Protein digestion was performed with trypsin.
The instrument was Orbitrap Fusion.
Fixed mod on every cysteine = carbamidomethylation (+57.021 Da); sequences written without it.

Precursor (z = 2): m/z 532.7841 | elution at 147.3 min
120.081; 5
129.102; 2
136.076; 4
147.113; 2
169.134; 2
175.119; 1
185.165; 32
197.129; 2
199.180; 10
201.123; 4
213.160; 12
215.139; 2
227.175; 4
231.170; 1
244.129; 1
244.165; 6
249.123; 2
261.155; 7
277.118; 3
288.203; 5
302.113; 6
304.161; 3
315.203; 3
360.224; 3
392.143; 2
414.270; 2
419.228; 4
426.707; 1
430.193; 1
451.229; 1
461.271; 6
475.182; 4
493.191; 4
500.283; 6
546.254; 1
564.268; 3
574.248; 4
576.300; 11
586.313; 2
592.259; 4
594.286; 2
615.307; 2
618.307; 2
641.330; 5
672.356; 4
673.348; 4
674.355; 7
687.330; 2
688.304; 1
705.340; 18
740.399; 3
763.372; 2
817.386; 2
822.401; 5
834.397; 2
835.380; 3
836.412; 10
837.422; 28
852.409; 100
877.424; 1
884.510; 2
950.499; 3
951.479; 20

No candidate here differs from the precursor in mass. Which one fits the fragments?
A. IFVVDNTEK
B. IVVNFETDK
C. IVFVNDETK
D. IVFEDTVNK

Selected: D, IVFEDTVNK.

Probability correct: 99%
Annotation: 120.081 is imm(F); 129.102 is y1-H2O; 147.113 is y1; 185.165 is a2; 201.123 is int. TV; 213.160 is b2; 244.129 is y2-NH3; 249.123 is int. FE-CO; 261.155 is y2; 277.118 is int. FE; 360.224 is b3; 392.143 is int. FED; 426.707 is y7(2+); 430.193 is int. DTVN; 461.271 is y4; 493.191 is int. FEDT; 576.300 is y5; 687.330 is b6-H2O; 705.340 is b6; 834.397 is y7-H2O; 835.380 is y7-NH3; 852.409 is y7; 951.479 is y8